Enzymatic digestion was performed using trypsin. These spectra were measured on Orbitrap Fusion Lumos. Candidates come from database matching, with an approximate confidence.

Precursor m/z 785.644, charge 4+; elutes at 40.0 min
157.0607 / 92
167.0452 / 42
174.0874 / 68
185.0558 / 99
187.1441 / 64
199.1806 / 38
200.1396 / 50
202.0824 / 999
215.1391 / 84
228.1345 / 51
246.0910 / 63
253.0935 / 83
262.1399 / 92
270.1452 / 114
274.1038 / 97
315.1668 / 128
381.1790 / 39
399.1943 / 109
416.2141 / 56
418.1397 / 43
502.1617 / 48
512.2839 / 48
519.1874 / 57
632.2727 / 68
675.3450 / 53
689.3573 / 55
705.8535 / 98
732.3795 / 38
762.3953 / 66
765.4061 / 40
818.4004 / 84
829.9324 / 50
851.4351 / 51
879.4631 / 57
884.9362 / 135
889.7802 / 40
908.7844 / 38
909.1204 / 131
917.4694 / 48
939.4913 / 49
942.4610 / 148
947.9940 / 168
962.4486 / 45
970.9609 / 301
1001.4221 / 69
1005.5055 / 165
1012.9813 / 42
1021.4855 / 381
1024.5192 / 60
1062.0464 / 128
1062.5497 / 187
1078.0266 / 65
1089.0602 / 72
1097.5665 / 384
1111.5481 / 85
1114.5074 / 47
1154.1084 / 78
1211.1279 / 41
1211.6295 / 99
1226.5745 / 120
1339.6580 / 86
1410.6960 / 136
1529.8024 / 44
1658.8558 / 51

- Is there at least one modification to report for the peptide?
  No, none.

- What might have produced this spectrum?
  1. SNITGDMNIAIDHVEGELTNRAIYLHDK (confidence 99%)

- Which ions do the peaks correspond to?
  262.1399: y(2) +DK | 399.1943: y(3) +H | 512.2839: y(4) +L | 675.3450: y(5) +Y | 1529.8024: y(13) | 765.4061: y(13)++ | 1658.8558: y(14) +E | 829.9324: y(14)++ | 879.4631: y(15)++ +V | 947.9940: y(16)++ +H | 1005.5055: y(17)++ +D | 1062.0464: y(18)++ +I | 1097.5665: y(19)++ +A | 1154.1084: y(20)++ +I | 1211.1279: y(21)++ +N | 851.4351: y(22)+++ +M | 889.7802: y(23)+++ +D | 908.7844: y(24)+++ +G | 942.4610: y(25)+++ +T | 202.0824: b(2) +SN | 315.1668: b(3) +I | 416.2141: b(4) +T | 1089.0602: y(19)-NH3++ | 185.0558: b(2)-NH3 | 174.0874: a(2) | 187.1441: int(IT-CO) | 200.1396: int(NI-CO) | 215.1391: int(IT) | 228.1345: int(NI) | 246.0910: int(MN) | 253.0935: int(DH) | 274.1038: int(TGD) | 418.1397: int(GDMN) | 1062.5497: y(18)++ iso1 | 1211.6295: y(21)++ iso1

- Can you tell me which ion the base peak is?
  The ion observed at m/z 202.0824 is b(2). It represents the first 2 residues (SN), charge 1+.

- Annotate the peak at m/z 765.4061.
  m/z 765.4061 is y(13)++: the last 13 residues (GELTNRAIYLHDK), charge 2+.